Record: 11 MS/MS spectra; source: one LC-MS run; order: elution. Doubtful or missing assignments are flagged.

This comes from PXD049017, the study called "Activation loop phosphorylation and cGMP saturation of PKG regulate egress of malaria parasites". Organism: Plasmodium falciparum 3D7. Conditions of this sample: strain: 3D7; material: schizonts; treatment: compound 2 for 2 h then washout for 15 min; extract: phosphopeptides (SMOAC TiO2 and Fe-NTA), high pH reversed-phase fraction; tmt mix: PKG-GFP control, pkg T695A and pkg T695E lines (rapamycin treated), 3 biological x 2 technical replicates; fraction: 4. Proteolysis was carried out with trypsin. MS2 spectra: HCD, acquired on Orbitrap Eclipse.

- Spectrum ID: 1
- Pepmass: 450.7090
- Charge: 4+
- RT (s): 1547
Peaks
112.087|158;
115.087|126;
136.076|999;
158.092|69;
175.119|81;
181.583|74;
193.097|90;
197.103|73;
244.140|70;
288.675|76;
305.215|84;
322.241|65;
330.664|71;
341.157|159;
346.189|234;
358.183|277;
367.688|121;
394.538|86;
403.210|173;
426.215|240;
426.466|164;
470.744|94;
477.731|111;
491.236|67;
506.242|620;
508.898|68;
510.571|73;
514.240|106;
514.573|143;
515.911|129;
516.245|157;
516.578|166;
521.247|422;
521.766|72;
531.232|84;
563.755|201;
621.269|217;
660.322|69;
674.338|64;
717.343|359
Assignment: [TMTpro]-RDDGGYGRYNS[Phospho]R (prob. 99%)
PTMs: a TMTpro tag on the N-terminus and phosphorylation on S11; Molecular formula: C65[13C]7H112N23[15N]2O27P; Theoretical neutral mass: 1798.8073 Da; Intensity explained: 68%; Bond coverage: 5 of 11; Neutral mass: 1798.807 Da; Residues the ladder does not order: R1-D2, Y6-R8, Y9-S11
What each peak is: 112.09 Imm-R-NH3; 136.08 Imm-Y; 158.09 y1-NH3; 175.12 y1; 244.14 y2-H3PO4; 288.68 b2++; 305.22 whole tag; 346.19 b3++; 358.18 y3-H3PO4; 367.69 y6-H3PO4++; 394.54 b8+++; 403.21 b5++; 426.22 prec-H3PO4++++; 426.47 prec-H3PO4++++ M+1; 477.73 y8-H3PO4++; 491.24 GRYN internal; 506.24 y9-H3PO4++; 521.25 y4-H3PO4; 563.76 y10-H3PO4++; 621.27 y11-H3PO4++; 674.34 b3-NH3

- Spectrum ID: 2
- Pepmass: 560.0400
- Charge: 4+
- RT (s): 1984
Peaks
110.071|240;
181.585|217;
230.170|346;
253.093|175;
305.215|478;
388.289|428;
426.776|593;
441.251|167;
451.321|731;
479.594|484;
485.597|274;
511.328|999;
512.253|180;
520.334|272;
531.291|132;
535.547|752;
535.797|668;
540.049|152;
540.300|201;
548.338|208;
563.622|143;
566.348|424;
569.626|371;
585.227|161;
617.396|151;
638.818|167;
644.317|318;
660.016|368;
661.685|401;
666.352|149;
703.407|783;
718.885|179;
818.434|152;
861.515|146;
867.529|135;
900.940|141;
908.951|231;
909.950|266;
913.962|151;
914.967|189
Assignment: [TMTpro]-K[TMTpro]DERS[Phospho]DDHDK[TMTpro] (prob. 99%)
PTMs: a TMTpro tag on the N-terminus, a TMTpro tag on K1, phosphorylation on S5 and a TMTpro tag on K10; Molecular formula: C72[13C]21H153N20[15N]6O34P; Theoretical neutral mass: 2236.1307 Da; Intensity explained: 45%; Bond coverage: 5 of 9; Neutral mass: 2236.131 Da; Residues the ladder does not order: K1-D2, E3-D6
What each peak is: 110.07 Imm-H; 305.22 whole tag; 426.78 b2++; 451.32 y1; 512.25 b7+++; 535.55 prec-H3PO4++++; 535.80 prec-H3PO4++++ M+1; 548.34 y2-H2O; 566.35 y2; 644.32 y8-H3PO4++; 703.41 y3; 718.89 b7-H3PO4++; 818.43 y4

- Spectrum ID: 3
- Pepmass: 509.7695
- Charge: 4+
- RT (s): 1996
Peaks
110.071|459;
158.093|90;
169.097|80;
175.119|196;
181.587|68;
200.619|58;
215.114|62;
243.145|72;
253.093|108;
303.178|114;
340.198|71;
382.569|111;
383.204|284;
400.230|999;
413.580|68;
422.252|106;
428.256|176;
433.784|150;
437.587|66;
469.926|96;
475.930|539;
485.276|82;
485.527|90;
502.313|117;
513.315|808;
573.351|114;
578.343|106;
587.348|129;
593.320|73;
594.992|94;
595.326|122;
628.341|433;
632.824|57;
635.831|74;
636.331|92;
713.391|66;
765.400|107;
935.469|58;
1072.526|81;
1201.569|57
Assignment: [TMTpro]-K[TMTpro]EHS[Phospho]THDLPAGR (prob. 70%) / [TMTpro]-K[TMTpro]EHST[Phospho]HDLPAGR (prob. 30%)
Same sequence; the site is what is uncertain.
Neutral mass: 2035.049 Da
What each peak is for the first candidate: 110.07 Imm-H; 158.09 y1-NH3; 169.10 PA internal; 175.12 y1; 200.62 y4++; 215.11 y2-NH3; 253.09 HD internal; 303.18 y3; 383.20 y7++; 400.23 y4; 433.78 b2++; 485.28 prec-H3PO4++++; 485.53 prec-H3PO4++++ M+1; 502.31 b3++; 513.32 y5; 587.35 b5-H3PO4++; 628.34 y6; 636.33 b5++; 713.39 b7-H3PO4++; 765.40 y7; 935.47 y9-H3PO4; 1072.53 y10-H3PO4; 1201.57 y11-H3PO4

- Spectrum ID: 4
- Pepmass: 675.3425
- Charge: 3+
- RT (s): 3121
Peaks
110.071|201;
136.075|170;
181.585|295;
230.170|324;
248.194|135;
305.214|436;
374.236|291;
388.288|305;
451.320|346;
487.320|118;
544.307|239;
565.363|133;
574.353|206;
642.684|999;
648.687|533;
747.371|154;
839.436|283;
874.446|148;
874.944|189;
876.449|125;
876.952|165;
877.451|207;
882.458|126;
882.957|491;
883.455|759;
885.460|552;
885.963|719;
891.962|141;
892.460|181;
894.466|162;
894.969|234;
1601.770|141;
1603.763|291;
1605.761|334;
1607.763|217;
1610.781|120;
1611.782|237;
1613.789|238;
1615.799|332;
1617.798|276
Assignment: [TMTpro]-S[Phospho]LSIREDC[Carbamidomethyl]NNK[TMTpro] (prob. 90%) / [TMTpro]-SLS[Phospho]IREDC[Carbamidomethyl]NNK[TMTpro] (prob. 5%)
Same sequence; the site is what is uncertain.
PTMs: a TMTpro tag on the N-terminus, phosphorylation on S1, carbamidomethylation on C8 and a TMTpro tag on K11; Molecular formula: C68[13C]14H141N20[15N]4O30PS; Theoretical neutral mass: 2023.0055 Da; Intensity explained: 24%; Bond coverage: 3 of 10; Neutral mass: 2023.006 Da; Residues the ladder does not order: S1-D7, C8-N9
What each peak is for the first candidate: 305.21 whole tag; 451.32 y1; 487.32 b2-H3PO4; 544.31 b7-H3PO4++; 565.36 y2; 574.35 b3-H3PO4; 642.68 prec-H3PO4+++; 839.44 y4

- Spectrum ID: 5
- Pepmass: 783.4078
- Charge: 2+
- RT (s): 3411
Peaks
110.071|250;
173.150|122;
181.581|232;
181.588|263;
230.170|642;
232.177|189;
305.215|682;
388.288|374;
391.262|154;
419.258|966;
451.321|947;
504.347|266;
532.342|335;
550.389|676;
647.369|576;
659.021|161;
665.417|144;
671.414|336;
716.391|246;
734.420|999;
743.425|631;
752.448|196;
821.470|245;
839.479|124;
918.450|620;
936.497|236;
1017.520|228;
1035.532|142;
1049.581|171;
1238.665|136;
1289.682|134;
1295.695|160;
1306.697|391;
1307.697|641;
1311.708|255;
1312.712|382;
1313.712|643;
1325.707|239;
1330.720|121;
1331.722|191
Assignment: [TMTpro]-NIDS[Phospho]SDVK[TMTpro] (prob. 95%)
PTMs: a TMTpro tag on the N-terminus, phosphorylation on S4 and a TMTpro tag on K8; Molecular formula: C51[13C]14H111N12[15N]4O25P; Theoretical neutral mass: 1564.7995 Da; Intensity explained: 53%; Bond coverage: 7 of 7; Neutral mass: 1564.801 Da; Residues the ladder does not order: none
What each peak is: 305.22 whole tag; 391.26 a1; 419.26 b1; 451.32 y1; 504.35 a2; 532.34 b2; 550.39 y2; 647.37 b3; 665.42 y3; 716.39 b4-H3PO4; 734.42 prec-H3PO4++; 752.45 y4; 821.47 y5-H3PO4; 918.45 b6-H3PO4; 936.50 y6-H3PO4; 1017.52 b7-H3PO4; 1049.58 y7-H3PO4

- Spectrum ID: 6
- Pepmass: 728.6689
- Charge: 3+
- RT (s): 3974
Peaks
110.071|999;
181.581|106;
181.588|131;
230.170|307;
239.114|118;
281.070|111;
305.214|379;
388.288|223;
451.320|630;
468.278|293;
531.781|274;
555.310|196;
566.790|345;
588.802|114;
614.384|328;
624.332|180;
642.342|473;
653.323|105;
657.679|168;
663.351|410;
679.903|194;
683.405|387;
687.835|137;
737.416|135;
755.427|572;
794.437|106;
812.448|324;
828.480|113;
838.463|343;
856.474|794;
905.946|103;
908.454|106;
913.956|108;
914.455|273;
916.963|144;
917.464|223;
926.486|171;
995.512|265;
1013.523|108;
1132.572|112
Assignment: [TMTpro]-YSSLTHS[Phospho]NES[Phospho]YK[TMTpro] (prob. 80%) / [TMTpro]-YSSLT[Phospho]HSNES[Phospho]YK[TMTpro] (prob. 15%)
Same sequence; the site is what is uncertain.
Neutral mass: 2182.985 Da
What each peak is for the first candidate: 110.07 Imm-H; 239.11 TH internal; 305.21 whole tag; 451.32 y1; 468.28 b1; 531.78 b7-H3PO4++; 555.31 b2; 588.80 b8-H3PO4++; 614.38 y2; 624.33 b3-H2O; 642.34 b3; 653.32 b9-H3PO4++; 683.41 y3-H3PO4; 737.42 b4-H2O; 755.43 b4; 812.45 y4-H3PO4; 828.48 a5; 838.46 b5-H2O; 856.47 b5; 926.49 y5-H3PO4

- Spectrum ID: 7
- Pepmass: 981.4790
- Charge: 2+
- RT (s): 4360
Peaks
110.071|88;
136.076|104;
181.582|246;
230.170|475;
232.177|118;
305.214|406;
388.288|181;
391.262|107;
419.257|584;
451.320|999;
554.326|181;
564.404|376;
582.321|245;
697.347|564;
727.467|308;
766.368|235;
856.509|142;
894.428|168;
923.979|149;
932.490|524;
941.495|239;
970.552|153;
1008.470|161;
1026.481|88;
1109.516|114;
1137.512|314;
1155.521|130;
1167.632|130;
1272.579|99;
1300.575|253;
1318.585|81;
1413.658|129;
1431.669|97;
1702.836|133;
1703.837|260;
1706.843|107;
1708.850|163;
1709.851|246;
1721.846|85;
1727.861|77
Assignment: [TMTpro]-NYDS[Phospho]QNEYLK[TMTpro] (prob. 99%)
PTMs: a TMTpro tag on the N-terminus, phosphorylation on S4 and a TMTpro tag on K10; Molecular formula: C71[13C]14H131N16[15N]4O30P; Theoretical neutral mass: 1960.9429 Da; Intensity explained: 66%; Bond coverage: 8 of 9; Neutral mass: 1960.943 Da; Residues the ladder does not order: S4-Q5
What each peak is: 136.08 Imm-Y; 305.21 whole tag; 391.26 a1; 419.26 b1; 451.32 y1; 554.33 a2; 564.40 y2; 582.32 b2; 697.35 b3; 727.47 y3; 766.37 b4-H3PO4; 856.51 y4; 894.43 b5-H3PO4; 932.49 prec-H3PO4++; 970.55 y5; 1008.47 b6-H3PO4; 1137.51 b7-H3PO4; 1167.63 y7-H3PO4; 1300.58 b8-H3PO4; 1413.66 b9-H3PO4

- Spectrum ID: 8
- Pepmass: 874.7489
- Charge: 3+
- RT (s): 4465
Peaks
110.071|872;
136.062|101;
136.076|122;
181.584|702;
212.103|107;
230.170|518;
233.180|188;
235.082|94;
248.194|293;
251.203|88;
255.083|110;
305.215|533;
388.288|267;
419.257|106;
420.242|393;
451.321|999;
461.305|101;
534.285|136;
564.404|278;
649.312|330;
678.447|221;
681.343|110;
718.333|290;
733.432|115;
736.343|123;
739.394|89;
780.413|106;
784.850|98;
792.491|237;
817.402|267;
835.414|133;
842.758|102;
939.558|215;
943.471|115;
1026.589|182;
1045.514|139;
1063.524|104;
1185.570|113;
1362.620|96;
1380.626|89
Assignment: [TMTpro]-DNDSVIDS[Phospho]DNHSFNNLK[TMTpro] (prob. 95%)
PTMs: a TMTpro tag on the N-terminus, phosphorylation on S8 and a TMTpro tag on K17; Molecular formula: C95[13C]14H171N26[15N]4O42P; Theoretical neutral mass: 2621.2256 Da; Intensity explained: 59%; Bond coverage: 12 of 16; Neutral mass: 2621.225 Da; Residues the ladder does not order: I6-D7, S8-H11
What each peak is: 110.07 Imm-H; 305.22 whole tag; 420.24 b1; 451.32 y1; 534.29 b2; 564.40 y2; 649.31 b3; 678.45 y3; 718.33 b4-H2O; 736.34 b4; 792.49 y4; 817.40 b5-H2O; 835.41 b5; 939.56 y5; 1026.59 y6; 1045.51 b7-H2O; 1063.52 b7

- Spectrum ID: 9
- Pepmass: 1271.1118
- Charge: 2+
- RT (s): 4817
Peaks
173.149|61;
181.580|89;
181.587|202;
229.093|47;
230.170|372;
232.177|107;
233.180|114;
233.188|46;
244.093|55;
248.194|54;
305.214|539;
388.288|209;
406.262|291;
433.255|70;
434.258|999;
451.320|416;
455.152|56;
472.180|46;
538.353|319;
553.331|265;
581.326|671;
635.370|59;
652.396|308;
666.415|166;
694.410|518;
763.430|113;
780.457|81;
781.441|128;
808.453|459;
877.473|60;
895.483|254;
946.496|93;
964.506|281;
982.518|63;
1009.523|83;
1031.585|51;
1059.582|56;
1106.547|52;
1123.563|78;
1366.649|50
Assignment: [TMTpro]-EFLNS[Phospho]SINENNNENSK[TMTpro] (prob. 85%) / [TMTpro]-EFLNSS[Phospho]INENNNENSK[TMTpro] (prob. 10%)
Same sequence; the site is what is uncertain.
PTMs: a TMTpro tag on the N-terminus, phosphorylation on S5 and a TMTpro tag on K16; Molecular formula: C91[13C]14H168N25[15N]4O41P; Theoretical neutral mass: 2540.2041 Da; Intensity explained: 79%; Bond coverage: 12 of 15; Neutral mass: 2540.209 Da; Residues the ladder does not order: S5-I7, N8-E9
What each peak is for the first candidate: 229.09 NN internal; 244.09 NE internal; 305.21 whole tag; 406.26 a1; 434.26 b1; 451.32 y1; 472.18 NENN internal; 538.35 y2; 553.33 a2; 581.33 b2; 635.37 y3-NH3; 652.40 y3; 666.42 a3; 694.41 b3; 763.43 y4-H2O; 780.46 a4; 781.44 y4; 808.45 b4; 877.47 b5-H3PO4; 895.48 y5; 964.51 b6-H3PO4; 1009.52 y6; 1106.55 y7-NH3; 1123.56 y7; 1366.65 y9

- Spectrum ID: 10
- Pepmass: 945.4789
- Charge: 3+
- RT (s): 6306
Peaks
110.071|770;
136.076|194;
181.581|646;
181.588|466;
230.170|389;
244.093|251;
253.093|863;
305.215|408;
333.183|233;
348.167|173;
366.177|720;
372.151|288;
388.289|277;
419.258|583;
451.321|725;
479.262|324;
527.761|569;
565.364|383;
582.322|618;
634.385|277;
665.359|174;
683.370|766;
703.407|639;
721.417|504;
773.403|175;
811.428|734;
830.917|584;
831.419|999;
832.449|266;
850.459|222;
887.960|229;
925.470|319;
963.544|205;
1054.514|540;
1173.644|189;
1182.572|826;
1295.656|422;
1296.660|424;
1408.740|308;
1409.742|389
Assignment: [TMTpro]-NYTQNEQIIHDIIESS[Phospho]NK[TMTpro] (prob. 95%) / [TMTpro]-NYTQNEQIIHDIIES[Phospho]SNK[TMTpro] (prob. 5%)
Same sequence; the site is what is uncertain.
PTMs: a TMTpro tag on the N-terminus, phosphorylation on S16 and a TMTpro tag on K18; Molecular formula: C107[13C]14H195N28[15N]4O43P; Theoretical neutral mass: 2833.4144 Da; Intensity explained: 77%; Bond coverage: 13 of 17; Neutral mass: 2833.415 Da; Residues the ladder does not order: I12-S16
What each peak is for the first candidate: 110.07 Imm-H; 136.08 Imm-Y; 244.09 NE internal; 253.09 HD internal; 305.22 whole tag; 366.18 IHD internal; 372.15 QNE internal; 419.26 b1; 451.32 y1; 479.26 IIHD internal; 565.36 y2; 582.32 b2; 634.39 y3-H3PO4; 665.36 b3-H2O; 683.37 b3; 721.42 y4-H3PO4; 773.40 b10++; 811.43 b4; 830.92 b11++; 831.42 b11++ M+1; 850.46 y5-H3PO4; 925.47 b5; 963.54 y6-H3PO4; 1054.51 b6; 1182.57 b7; 1295.66 b8; 1296.66 b8 M+1; 1408.74 b9; 1409.74 b9 M+1

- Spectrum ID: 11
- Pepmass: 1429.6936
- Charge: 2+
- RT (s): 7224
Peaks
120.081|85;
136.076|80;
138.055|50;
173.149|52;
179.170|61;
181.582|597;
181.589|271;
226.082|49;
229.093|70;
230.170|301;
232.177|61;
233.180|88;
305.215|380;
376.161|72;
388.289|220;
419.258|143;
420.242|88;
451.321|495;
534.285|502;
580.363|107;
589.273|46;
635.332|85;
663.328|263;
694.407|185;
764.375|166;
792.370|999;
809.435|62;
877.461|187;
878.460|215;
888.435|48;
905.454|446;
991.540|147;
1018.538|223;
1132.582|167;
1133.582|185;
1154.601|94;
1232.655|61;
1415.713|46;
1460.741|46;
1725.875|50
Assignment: [TMTpro]-NDEEIINVNNFYLS[Phospho]DNEK[TMTpro] (prob. 99%)
PTMs: a TMTpro tag on the N-terminus, phosphorylation on S14 and a TMTpro tag on K18; Molecular formula: C109[13C]14H191N26[15N]4O45P; Theoretical neutral mass: 2857.3668 Da; Intensity explained: 73%; Bond coverage: 11 of 17; Neutral mass: 2857.373 Da; Residues the ladder does not order: V8-S14
What each peak is: 120.08 Imm-F; 136.08 Imm-Y; 229.09 NN internal; 305.22 whole tag; 376.16 NNF internal; 419.26 b1; 451.32 y1; 534.29 b2; 580.36 y2; 635.33 a3; 663.33 b3; 694.41 y3; 764.38 a4; 792.37 b4; 809.44 y4; 877.46 a5; 878.46 y5-H3PO4; 888.44 b5-NH3; 905.45 b5; 991.54 y6-H3PO4; 1018.54 b6; 1132.58 b7; 1133.58 b7 M+1; 1154.60 y7-H3PO4; 1415.71 y9-H3PO4